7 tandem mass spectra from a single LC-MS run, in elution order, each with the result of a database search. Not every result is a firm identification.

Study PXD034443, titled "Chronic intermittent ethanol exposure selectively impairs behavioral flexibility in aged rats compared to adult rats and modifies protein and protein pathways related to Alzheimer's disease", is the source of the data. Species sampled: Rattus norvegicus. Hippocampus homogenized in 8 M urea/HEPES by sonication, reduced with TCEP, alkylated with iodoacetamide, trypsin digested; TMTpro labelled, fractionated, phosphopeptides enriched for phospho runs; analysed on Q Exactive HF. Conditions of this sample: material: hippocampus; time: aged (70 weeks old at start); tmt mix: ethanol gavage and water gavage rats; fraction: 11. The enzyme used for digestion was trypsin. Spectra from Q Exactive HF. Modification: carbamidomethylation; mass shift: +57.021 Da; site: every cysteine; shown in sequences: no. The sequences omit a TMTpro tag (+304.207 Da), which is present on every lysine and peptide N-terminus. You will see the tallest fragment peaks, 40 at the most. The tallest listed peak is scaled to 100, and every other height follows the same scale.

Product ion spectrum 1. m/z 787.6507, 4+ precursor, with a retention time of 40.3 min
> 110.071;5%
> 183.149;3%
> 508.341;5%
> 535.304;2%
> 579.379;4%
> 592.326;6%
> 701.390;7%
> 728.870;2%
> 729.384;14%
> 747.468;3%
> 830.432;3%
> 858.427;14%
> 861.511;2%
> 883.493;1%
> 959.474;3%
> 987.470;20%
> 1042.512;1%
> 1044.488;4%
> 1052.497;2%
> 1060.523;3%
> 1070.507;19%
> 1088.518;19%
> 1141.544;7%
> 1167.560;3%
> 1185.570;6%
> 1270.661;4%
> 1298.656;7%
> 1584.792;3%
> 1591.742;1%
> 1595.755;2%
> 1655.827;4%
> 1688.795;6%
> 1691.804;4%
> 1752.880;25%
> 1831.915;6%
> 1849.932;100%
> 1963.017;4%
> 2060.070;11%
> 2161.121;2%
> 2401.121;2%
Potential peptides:
- TEGHEETPLPPAQSQTQEGGPAAGK + a sodium ion in place of a proton (+21.982 Da) (site open) - 90%
Peak annotations:
110.071 imm H
508.341 y2
535.304 b2
579.379 y3
592.326 b3
701.390 a4
728.870 y12²⁺
729.384 b4
747.468 y5
830.432 a5
858.427 b5
861.511 y7
959.474 a6
987.470 b6
1060.523 a7
1070.507 b7-H2O
1088.518 b7
1167.560 b8-H2O
1185.570 b8
1270.661 a9
1298.656 b9
1584.792 y13
1655.827 y14
1752.880 y15
1831.915 y16-H2O
1849.932 y16
1963.017 y17
2060.070 y18
2161.121 y19
2401.121 b20

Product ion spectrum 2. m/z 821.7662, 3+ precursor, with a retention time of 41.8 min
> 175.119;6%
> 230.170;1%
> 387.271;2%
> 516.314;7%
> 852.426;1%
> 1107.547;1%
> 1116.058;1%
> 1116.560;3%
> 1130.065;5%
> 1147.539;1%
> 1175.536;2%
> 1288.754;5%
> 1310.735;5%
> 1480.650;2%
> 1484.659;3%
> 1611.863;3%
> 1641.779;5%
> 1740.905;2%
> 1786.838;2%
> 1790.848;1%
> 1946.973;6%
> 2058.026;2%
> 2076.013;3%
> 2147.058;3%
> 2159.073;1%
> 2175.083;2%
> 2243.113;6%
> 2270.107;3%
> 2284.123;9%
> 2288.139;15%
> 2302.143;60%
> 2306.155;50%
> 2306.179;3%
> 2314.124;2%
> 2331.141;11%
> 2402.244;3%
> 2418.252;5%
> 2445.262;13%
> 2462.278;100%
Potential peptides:
- TSTEEATEPQKDEVLR and a sodium ion in place of a proton (+21.982 Da), position not fixed by the fragments - 40%
Peak annotations:
175.119 y1
387.271 y3
516.314 y4
852.426 b5
1147.539 a8
1175.536 b8
1288.754 y8
1611.863 y11
1740.905 y12
2058.026 y15
2159.073 b14-NH3

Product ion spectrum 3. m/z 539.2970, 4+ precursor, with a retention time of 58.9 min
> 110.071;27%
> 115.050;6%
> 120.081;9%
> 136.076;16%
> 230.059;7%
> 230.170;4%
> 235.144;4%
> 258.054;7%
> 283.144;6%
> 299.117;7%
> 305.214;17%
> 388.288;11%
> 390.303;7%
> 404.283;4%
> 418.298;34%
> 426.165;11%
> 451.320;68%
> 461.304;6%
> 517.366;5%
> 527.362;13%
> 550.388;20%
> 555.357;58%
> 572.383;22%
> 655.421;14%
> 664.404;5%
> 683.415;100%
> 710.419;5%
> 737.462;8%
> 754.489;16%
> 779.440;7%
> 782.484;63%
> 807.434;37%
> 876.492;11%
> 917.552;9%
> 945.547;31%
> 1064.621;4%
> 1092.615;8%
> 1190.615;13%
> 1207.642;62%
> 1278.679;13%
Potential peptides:
- LHQVYFDAPS[-18.0106]CVK - 90%
Peak annotations:
110.071 imm H
120.081 imm F
136.076 imm Y
230.059 internal S[-18.0106]C
305.214 whole tag
390.303 a1
418.298 b1
426.165 internal YFD
451.320 y1
527.362 a2
550.388 y2
555.357 b2
655.421 a3
683.415 b3
710.419 y3
754.489 a4
779.440 y4
782.484 b4
876.492 y5
917.552 a5
945.547 b5
1064.621 a6
1092.615 b6
1190.615 b7-NH3
1207.642 b7
1278.679 b8

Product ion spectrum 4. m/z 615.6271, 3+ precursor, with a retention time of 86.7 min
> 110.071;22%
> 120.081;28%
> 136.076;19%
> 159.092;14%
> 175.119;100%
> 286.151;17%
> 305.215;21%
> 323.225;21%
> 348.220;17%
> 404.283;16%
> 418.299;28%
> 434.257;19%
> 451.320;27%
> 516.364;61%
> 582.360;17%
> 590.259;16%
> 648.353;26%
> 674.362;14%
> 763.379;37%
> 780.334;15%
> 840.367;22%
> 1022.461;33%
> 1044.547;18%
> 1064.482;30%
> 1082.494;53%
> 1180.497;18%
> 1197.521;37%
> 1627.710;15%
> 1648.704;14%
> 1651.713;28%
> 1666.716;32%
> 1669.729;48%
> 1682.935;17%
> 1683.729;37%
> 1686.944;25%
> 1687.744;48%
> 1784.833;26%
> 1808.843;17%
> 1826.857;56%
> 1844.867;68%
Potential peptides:
- EVDDLEQWIAER plus a calcium ion in place of two protons (+37.947 Da), site not determined - 40%
Peak annotations:
159.092 imm W
175.119 y1
286.151 y2-H2O
305.215 whole tag
434.257 b1
590.259 y9-H2O²⁺
648.353 b3
674.362 y5
763.379 b4
1064.482 y8-H2O
1082.494 y8
1180.497 y9-NH3
1197.521 y9
1844.867 p

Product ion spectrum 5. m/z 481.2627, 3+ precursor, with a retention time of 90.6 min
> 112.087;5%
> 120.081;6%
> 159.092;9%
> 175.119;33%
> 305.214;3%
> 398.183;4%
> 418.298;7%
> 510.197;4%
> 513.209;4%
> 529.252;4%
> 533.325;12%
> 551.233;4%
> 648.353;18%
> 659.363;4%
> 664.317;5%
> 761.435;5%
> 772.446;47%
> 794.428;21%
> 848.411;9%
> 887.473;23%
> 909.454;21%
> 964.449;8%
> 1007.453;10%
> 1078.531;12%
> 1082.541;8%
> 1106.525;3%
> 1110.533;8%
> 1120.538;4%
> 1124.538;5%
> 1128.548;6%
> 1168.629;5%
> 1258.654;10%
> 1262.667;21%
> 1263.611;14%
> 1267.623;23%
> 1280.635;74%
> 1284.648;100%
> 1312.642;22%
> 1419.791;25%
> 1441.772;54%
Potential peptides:
- LDDLINWAR + a sodium ion in place of a proton (+21.982 Da) (site open) - 90%
Peak annotations:
112.087 imm R-NH3
159.092 imm W
175.119 y1
305.214 whole tag
418.298 b1
529.252 y4-NH3
533.325 b2
659.363 y5
772.446 y6
909.454 y7
1007.453 y8-NH3
1441.772 p

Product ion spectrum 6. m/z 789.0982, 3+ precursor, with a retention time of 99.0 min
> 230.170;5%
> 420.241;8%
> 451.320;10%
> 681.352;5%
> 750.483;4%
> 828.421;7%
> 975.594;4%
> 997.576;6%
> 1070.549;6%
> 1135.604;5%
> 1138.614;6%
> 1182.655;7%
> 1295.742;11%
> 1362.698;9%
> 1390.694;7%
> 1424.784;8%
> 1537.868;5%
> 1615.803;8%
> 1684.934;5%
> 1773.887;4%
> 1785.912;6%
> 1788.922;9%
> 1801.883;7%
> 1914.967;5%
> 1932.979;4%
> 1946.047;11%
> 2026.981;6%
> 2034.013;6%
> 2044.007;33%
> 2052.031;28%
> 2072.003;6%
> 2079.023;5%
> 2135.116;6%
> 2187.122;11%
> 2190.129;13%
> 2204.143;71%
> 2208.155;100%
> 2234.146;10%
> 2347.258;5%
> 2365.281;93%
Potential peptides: no confident match

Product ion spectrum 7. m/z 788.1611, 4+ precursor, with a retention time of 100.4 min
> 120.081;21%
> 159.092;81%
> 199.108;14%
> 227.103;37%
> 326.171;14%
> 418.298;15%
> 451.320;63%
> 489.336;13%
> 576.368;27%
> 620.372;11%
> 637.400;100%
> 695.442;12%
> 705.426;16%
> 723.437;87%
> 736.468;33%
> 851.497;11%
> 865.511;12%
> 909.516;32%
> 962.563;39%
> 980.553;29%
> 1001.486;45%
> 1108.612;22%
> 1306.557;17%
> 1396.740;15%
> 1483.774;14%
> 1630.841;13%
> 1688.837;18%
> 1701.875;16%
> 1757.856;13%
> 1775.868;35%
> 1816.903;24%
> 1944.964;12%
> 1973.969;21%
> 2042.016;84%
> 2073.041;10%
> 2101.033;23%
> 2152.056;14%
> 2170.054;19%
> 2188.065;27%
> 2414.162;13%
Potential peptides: unassigned